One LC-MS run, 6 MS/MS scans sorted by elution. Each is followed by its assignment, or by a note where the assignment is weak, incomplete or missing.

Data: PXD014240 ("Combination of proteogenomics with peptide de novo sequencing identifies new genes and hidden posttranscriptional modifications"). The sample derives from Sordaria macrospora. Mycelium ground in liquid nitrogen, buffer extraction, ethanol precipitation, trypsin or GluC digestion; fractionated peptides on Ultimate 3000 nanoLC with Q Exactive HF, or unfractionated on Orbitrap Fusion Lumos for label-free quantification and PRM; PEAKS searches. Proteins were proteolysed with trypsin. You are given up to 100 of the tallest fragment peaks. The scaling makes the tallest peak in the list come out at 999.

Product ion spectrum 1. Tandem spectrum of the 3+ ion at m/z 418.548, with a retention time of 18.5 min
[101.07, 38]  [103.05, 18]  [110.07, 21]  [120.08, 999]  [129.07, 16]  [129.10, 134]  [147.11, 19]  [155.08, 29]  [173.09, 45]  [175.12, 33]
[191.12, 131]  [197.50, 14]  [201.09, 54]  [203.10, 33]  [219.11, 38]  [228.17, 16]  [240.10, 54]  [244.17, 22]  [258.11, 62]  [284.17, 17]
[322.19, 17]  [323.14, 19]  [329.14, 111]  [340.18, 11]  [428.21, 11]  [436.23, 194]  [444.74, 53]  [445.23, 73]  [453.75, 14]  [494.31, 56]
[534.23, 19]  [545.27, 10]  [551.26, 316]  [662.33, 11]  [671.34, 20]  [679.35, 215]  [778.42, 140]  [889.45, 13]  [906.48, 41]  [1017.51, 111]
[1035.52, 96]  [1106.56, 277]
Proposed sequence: FAEQVKN[Deamidated]NFR
Certainty: 0.95
Labelled peaks:
m/z 120.08: Imm-F
m/z 173.09: AE-CO internal
m/z 175.12: y1
m/z 191.12: a2
m/z 201.09: AE internal
m/z 219.11: b2
m/z 228.17: VK internal
m/z 240.10: EQ-H2O internal
m/z 258.11: EQ internal
m/z 322.19: y2
m/z 329.14: AEQ internal
m/z 340.18: y5²⁺
m/z 428.21: AEQV internal
m/z 436.23: y3
m/z 445.23: y7-NH3²⁺
m/z 453.75: y7²⁺
m/z 534.23: y4-NH3
m/z 545.27: y9-NH3²⁺
m/z 551.26: y4
m/z 662.33: y5-NH3
m/z 679.35: y5
m/z 778.42: y6
m/z 889.45: y7-NH3
m/z 906.48: y7
m/z 1017.51: y8-H2O
m/z 1035.52: y8
m/z 1106.56: y9

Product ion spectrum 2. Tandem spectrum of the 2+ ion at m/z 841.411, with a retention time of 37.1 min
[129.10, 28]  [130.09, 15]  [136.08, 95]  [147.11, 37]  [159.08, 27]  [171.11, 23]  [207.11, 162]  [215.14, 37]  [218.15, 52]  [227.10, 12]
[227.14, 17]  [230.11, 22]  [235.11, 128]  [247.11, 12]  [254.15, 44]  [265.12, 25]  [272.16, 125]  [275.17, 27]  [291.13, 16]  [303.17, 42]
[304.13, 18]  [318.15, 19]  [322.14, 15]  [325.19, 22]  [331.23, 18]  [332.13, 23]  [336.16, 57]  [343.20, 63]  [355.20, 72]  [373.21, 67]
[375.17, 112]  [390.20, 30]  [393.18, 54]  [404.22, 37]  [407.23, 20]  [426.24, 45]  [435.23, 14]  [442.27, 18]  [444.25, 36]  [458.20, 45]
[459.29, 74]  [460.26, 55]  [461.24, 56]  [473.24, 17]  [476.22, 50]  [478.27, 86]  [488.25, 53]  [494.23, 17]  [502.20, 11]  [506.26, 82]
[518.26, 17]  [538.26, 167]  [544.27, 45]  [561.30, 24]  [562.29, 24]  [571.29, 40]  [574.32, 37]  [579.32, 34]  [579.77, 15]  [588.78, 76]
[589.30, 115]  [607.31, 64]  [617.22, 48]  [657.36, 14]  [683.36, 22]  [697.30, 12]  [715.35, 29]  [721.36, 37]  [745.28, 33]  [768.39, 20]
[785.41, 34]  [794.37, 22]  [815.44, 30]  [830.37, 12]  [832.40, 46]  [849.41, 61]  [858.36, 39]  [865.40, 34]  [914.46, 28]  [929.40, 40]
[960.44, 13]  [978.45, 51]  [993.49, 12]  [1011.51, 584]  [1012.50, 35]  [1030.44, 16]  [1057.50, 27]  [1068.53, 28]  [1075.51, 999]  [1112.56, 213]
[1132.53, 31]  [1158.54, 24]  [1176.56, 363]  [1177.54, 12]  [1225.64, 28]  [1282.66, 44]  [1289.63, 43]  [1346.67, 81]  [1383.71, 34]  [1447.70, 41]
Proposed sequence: AYTGLTPEQM[Oxidation]DQLAK
Certainty: 0.99
Labelled peaks:
m/z 129.10: y1-H2O
m/z 130.09: y1-NH3
m/z 136.08: Imm-Y
m/z 147.11: y1
m/z 159.08: TG internal
m/z 171.11: GL internal
m/z 207.11: a2
m/z 215.14: LT internal
m/z 218.15: y2
m/z 227.10: PE internal
m/z 235.11: b2
m/z 247.11: YT-H2O internal
m/z 254.15: TGL-H2O internal
m/z 265.12: YT internal
m/z 272.16: TGL internal
m/z 304.13: YTG-H2O internal
m/z 318.15: b3-H2O
m/z 322.14: YTG internal
m/z 331.23: y3
m/z 336.16: b3
m/z 373.21: TGLT internal
m/z 375.17: b4-H2O
m/z 393.18: b4
m/z 442.27: y4-NH3
m/z 459.29: y4
m/z 478.27: a5
m/z 488.25: b5-H2O
m/z 502.20: PEQM[Oxidation] internal
m/z 506.26: b5
m/z 538.26: y9²⁺
m/z 574.32: y5
m/z 579.32: a6
m/z 579.77: y10-H2O²⁺
m/z 588.78: y10²⁺
m/z 589.30: b6-H2O
m/z 607.31: b6
m/z 617.22: PEQM[Oxidation]D internal
m/z 657.36: y6-CH4SO
m/z 715.35: y13-H2O²⁺
m/z 721.36: y6
m/z 745.28: PEQM[Oxidation]DQ internal
m/z 785.41: y7-CH4SO
m/z 832.40: parent-H2O²⁺
m/z 849.41: y7
m/z 914.46: y8-CH4SO
m/z 960.44: y8-H2O
m/z 978.45: y8
m/z 1011.51: y9-CH4SO
m/z 1057.50: y9-H2O
m/z 1075.51: y9
m/z 1112.56: y10-CH4SO
m/z 1158.54: y10-H2O
m/z 1176.56: y10
m/z 1225.64: y11-CH4SO
m/z 1289.63: y11
m/z 1346.67: y12
m/z 1383.71: y13-CH4SO
m/z 1447.70: y13

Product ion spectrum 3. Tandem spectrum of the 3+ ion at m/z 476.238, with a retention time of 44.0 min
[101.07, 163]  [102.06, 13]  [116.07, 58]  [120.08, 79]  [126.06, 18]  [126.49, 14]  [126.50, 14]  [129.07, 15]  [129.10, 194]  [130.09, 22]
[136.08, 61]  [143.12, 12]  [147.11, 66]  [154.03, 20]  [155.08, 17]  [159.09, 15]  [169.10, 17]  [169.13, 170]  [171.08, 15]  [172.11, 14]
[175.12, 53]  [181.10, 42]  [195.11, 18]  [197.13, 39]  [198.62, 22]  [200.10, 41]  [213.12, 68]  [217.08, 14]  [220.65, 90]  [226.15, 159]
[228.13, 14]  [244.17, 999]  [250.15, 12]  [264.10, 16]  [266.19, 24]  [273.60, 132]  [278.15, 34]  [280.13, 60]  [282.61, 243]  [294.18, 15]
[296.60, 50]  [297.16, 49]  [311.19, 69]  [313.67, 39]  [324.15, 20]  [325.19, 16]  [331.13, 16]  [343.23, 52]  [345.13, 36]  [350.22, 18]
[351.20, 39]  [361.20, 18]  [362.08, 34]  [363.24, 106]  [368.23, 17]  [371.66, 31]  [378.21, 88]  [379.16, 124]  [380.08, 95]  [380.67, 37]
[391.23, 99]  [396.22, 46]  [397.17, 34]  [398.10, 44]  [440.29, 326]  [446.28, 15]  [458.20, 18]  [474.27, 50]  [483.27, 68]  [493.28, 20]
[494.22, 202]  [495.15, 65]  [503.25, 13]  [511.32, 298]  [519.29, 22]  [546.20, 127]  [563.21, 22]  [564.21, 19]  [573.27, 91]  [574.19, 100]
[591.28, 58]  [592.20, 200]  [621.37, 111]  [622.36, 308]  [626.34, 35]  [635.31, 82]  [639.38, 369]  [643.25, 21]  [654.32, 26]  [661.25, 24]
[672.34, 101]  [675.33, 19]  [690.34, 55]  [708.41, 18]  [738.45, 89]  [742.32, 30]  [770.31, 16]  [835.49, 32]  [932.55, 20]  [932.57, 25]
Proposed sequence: EST[Phospho]PPPVQAPVPK
Certainty: 0.85
Alternative assignments: ES[Phospho]TPPPVQAPVPK (prob. 0.10)
Localization is not certain.
Labelled peaks under the best match:
m/z 102.06: a1
m/z 129.10: y1-H2O
m/z 130.09: y1-NH3
m/z 147.11: y1
m/z 169.10: AP internal
m/z 169.13: PV-CO internal
m/z 172.11: QA-CO internal
m/z 195.11: PP internal
m/z 197.13: PV internal
m/z 200.10: QA internal
m/z 217.08: b2
m/z 220.65: y4²⁺
m/z 226.15: y2-H2O
m/z 228.13: VQ internal
m/z 244.17: y2
m/z 294.18: PPV internal
m/z 297.16: QAP internal
m/z 325.19: PVQ internal
m/z 343.23: y3
m/z 380.08: b3-H2O
m/z 391.23: PPPV internal
m/z 396.22: PVQA internal
m/z 397.17: b4-H3PO4
m/z 398.10: b3
m/z 440.29: y4
m/z 493.28: PPVQA internal
m/z 494.22: b5-H3PO4
m/z 495.15: b4
m/z 511.32: y5
m/z 564.21: a5
m/z 574.19: b5-H2O
m/z 591.28: b6-H3PO4
m/z 592.20: b5
m/z 622.36: y6-NH3
m/z 639.38: y6
m/z 690.34: b7-H3PO4
m/z 738.45: y7
m/z 770.31: b7-H2O

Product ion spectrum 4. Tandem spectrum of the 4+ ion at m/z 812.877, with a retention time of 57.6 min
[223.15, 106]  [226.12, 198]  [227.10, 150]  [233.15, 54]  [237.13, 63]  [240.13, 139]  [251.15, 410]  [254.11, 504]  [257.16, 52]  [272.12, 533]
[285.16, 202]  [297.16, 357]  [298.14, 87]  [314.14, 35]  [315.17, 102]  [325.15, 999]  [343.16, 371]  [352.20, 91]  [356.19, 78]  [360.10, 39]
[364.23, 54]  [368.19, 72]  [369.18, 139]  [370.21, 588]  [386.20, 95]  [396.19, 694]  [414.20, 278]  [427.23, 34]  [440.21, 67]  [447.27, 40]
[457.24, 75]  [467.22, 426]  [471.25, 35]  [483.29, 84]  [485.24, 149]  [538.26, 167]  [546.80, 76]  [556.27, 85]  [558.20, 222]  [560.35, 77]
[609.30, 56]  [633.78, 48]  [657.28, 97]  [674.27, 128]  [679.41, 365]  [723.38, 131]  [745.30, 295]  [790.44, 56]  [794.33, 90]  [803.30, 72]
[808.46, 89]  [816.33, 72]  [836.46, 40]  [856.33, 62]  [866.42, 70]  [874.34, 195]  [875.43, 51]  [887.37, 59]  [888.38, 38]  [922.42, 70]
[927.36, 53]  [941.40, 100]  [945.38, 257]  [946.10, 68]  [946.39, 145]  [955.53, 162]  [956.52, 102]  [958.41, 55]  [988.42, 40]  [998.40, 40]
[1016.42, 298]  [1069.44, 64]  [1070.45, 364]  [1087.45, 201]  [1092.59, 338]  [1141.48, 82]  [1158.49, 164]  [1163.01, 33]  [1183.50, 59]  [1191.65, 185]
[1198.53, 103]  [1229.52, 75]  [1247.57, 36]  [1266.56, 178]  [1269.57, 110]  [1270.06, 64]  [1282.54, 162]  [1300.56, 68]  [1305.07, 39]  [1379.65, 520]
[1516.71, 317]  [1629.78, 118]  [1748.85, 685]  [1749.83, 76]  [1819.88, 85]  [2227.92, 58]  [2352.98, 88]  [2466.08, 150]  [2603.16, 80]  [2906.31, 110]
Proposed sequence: EAAAAAAAEKGEDDEAPESEDVHFEPVIHLT
Certainty: 0.99
Labelled peaks:
m/z 227.10: PE internal
m/z 233.15: y2
m/z 237.13: VH internal
m/z 251.15: IH internal
m/z 254.11: b3-H2O
m/z 272.12: b3
m/z 285.16: AAAA internal
m/z 298.14: EAP internal
m/z 314.14: PES internal
m/z 315.17: a4
m/z 325.15: b4-H2O
m/z 343.16: b4
m/z 352.20: y3-H2O
m/z 360.10: EDD internal
m/z 364.23: IHL internal
m/z 370.21: y3
m/z 386.20: a5
m/z 396.19: b5-H2O
m/z 414.20: b5
m/z 447.27: PVIH internal
m/z 457.24: a6
m/z 467.22: b6-H2O
m/z 483.29: y4
m/z 485.24: b6
m/z 538.26: b7-H2O
m/z 546.80: y9²⁺
m/z 556.27: b7
m/z 558.20: PESED internal
m/z 560.35: PVIHL internal
m/z 609.30: b8-H2O
m/z 657.28: PESEDV internal
m/z 679.41: y6
m/z 790.44: y7-H2O
m/z 808.46: y7
m/z 866.42: b10-H2O
m/z 955.53: y8
m/z 1070.45: b22-NH3²⁺
m/z 1092.59: y9
m/z 1191.65: y10
m/z 1282.54: b14-H2O
m/z 1300.56: b14
m/z 1748.85: y15
m/z 1819.88: y16
m/z 2906.31: y27

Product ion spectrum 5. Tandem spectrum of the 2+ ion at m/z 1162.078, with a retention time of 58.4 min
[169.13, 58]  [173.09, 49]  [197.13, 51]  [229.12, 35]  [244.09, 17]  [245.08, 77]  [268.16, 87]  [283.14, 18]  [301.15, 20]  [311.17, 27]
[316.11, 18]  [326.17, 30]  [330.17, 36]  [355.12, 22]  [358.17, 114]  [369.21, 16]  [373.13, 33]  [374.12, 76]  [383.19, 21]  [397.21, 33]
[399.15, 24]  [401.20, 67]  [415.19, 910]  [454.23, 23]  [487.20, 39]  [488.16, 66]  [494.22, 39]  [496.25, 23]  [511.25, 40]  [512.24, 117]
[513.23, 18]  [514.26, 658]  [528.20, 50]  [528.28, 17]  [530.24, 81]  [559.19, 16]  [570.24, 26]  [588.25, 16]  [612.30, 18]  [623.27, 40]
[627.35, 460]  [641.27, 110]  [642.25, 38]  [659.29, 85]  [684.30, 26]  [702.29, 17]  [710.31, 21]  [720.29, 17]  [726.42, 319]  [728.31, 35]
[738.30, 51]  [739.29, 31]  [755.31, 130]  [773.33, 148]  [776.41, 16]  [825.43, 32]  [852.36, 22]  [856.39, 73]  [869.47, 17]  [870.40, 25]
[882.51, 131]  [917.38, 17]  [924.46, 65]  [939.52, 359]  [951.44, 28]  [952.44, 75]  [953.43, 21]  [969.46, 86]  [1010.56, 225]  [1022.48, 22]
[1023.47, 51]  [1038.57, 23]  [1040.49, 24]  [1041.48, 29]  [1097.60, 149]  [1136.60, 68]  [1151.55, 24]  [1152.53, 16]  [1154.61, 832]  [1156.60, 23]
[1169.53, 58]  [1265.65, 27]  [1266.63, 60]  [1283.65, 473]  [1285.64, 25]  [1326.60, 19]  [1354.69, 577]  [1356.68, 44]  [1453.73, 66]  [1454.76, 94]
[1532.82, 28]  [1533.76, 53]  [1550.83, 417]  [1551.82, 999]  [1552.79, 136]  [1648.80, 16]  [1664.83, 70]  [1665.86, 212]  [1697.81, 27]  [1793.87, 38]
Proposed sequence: ATIDEENPVAEGSAGGVVIVGGN[Ammonia-loss]GK
Certainty: 0.75
Alternative assignments: something else (prob. 0.25)
Labelled peaks:
m/z 169.13: PV-CO internal
m/z 173.09: b2
m/z 197.13: PV internal
m/z 229.12: ID internal
m/z 244.09: EN internal
m/z 245.08: DE internal
m/z 268.16: b3-H2O
m/z 283.14: y3-H2O
m/z 301.15: y3
m/z 311.17: NPV internal
m/z 330.17: TID internal
m/z 355.12: EEN-H2O internal
m/z 358.17: y4
m/z 373.13: EEN internal
m/z 374.12: DEE internal
m/z 383.19: b4-H2O
m/z 397.21: PVAE internal
m/z 401.20: b4
m/z 415.19: y5
m/z 454.23: PVAEG internal
m/z 487.20: IDEE internal
m/z 488.16: DEEN internal
m/z 512.24: b5-H2O
m/z 514.26: y6
m/z 530.24: b5
m/z 627.35: y7
m/z 641.27: b6-H2O
m/z 659.29: b6
m/z 726.42: y8
m/z 755.31: b7-H2O
m/z 773.33: b7
m/z 852.36: b8-H2O
m/z 882.51: y10
m/z 939.52: y11
m/z 951.44: b9-H2O
m/z 969.46: b9
m/z 1010.56: y12
m/z 1022.48: b10-H2O
m/z 1023.47: b10-NH3
m/z 1040.49: b10
m/z 1097.60: y13
m/z 1136.60: y14-H2O
m/z 1154.61: y14
m/z 1169.53: b11
m/z 1265.65: y15-H2O
m/z 1266.63: y15-NH3
m/z 1283.65: y15
m/z 1354.69: y16
m/z 1532.82: y18-H2O
m/z 1533.76: y18-NH3
m/z 1550.83: y18
m/z 1664.83: y19
m/z 1793.87: y20

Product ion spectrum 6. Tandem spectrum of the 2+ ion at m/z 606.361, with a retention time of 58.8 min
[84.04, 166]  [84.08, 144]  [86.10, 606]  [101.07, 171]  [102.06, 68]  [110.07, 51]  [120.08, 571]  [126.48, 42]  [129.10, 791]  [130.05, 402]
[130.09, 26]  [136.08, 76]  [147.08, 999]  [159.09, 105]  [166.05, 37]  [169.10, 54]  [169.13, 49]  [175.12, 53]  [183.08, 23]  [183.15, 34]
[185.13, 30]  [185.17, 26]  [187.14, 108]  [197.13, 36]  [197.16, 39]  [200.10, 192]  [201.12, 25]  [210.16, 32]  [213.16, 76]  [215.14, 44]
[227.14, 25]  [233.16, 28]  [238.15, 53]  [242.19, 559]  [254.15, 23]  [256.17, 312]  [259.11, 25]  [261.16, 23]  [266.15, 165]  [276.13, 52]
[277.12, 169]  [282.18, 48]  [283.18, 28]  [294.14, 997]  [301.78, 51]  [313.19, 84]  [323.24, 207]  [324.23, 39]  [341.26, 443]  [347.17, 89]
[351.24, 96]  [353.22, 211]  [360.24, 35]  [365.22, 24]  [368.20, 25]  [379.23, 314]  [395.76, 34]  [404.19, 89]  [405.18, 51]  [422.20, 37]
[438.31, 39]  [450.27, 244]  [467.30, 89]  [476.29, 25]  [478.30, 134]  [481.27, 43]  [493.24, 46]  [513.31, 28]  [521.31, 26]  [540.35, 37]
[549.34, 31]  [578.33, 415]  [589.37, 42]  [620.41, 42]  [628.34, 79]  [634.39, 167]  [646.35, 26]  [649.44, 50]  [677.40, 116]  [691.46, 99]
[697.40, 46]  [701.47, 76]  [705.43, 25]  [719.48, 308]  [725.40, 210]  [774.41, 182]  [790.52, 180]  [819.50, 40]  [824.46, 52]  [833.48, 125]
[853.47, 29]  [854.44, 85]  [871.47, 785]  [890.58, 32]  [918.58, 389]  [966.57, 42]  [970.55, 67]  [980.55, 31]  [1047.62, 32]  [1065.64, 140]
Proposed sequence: LKVPPAIAQFQ
Certainty: 0.99
Labelled peaks:
m/z 84.04: Imm-Q-NH3
m/z 84.08: Imm-K-NH3
m/z 86.10: Imm-L/I
m/z 101.07: Imm-Q
m/z 120.08: Imm-F
m/z 130.05: y1-NH3
m/z 147.08: y1
m/z 169.10: PA internal
m/z 169.13: VP-CO internal
m/z 185.13: AI internal
m/z 197.13: VP internal
m/z 200.10: AQ internal
m/z 242.19: b2
m/z 256.17: AIA internal
m/z 266.15: PPA internal
m/z 276.13: y2-H2O
m/z 277.12: y2-NH3
m/z 282.18: PAI internal
m/z 294.14: y2
m/z 313.19: IAQ internal
m/z 323.24: b3-H2O
m/z 324.23: b3-NH3
m/z 341.26: b3
m/z 347.17: AQF internal
m/z 351.24: b7-H2O²⁺
m/z 353.22: PAIA internal
m/z 360.24: b7²⁺
m/z 365.22: VPPA internal
m/z 379.23: PPAI internal
m/z 395.76: b8²⁺
m/z 404.19: y3-H2O
m/z 405.18: y3-NH3
m/z 422.20: y3
m/z 438.31: b4
m/z 450.27: PPAIA internal
m/z 481.27: PAIAQ internal
m/z 493.24: y4
m/z 578.33: PPAIAQ internal
m/z 589.37: b6-NH3
m/z 628.34: PAIAQF internal
m/z 701.47: b7-H2O
m/z 719.48: b7
m/z 774.41: y7
m/z 790.52: b8
m/z 854.44: y8-NH3
m/z 871.47: y8
m/z 890.58: a9
m/z 918.58: b9
m/z 970.55: y9
m/z 1065.64: b10